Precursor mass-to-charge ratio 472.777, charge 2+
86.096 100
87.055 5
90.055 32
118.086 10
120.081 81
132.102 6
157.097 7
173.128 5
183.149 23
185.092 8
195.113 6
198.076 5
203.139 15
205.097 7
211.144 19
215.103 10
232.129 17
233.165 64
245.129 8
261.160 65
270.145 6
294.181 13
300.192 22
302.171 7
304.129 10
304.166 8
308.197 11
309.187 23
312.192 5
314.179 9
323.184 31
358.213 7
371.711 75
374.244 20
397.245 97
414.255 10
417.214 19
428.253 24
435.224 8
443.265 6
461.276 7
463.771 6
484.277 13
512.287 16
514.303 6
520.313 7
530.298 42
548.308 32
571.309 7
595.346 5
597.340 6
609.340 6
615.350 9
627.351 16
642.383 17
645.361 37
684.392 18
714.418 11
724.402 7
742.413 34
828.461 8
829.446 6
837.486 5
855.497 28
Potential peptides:
1. FLLSSPPLA - firm, 99%
Modifications: none | Molecular formula: C46H73N9O12 | Monoisotopic mass: 943.5379 Da | Intensity explained: 67% | Protein: Homeobox protein Nkx-6.1 (NKX6-1, P78426) | Observed mass: 943.539 Da
Marked peaks: 90.06 [y1 +A], 203.14 [y2 +L], 300.19 [y3 +P], 397.25 [y4 +P], 484.28 [y5 +S], 571.31 [y6 +S], 684.39 [y7 +L], 261.16 [b2 +FL], 374.24 [b3 +L], 461.28 [b4 +S], 548.31 [b5 +S], 645.36 [b6 +P], 742.41 [b7 +P], 855.50 [b8 +L], 443.27 [b4-H2O], 530.30 [b5-H2O], 627.35 [b6-H2O], 724.40 [b7-H2O], 837.49 [b8-H2O], 233.17 [a2], 520.31 [a5], 714.42 [a7], 463.77 [p-H2O^2+], 157.10 [internal-SP-CO], 183.15 [internal-PL-CO], 185.09 [internal-SP], 195.11 [internal-PP], 211.14 [internal-PL], 308.20 [internal-PPL], 86.10 [imm. L/I], 120.08 [imm. F]

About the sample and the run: Origin (species): Homo sapiens. Sample conditions: run type: fraction series; strain: SK-N-MC expressing HLA-A*02:01; material: cells; health: Ewing sarcoma; treatment: interferon gamma; dose: 100 IU/mL; time: 24 h; extract: HLA class I peptides (bb7.2 immunoprecipitation); fraction: 6. The experiment did not involve protease digestion of the sample. Mass spectrometer: Orbitrap Fusion. Fragmentation method: HCD.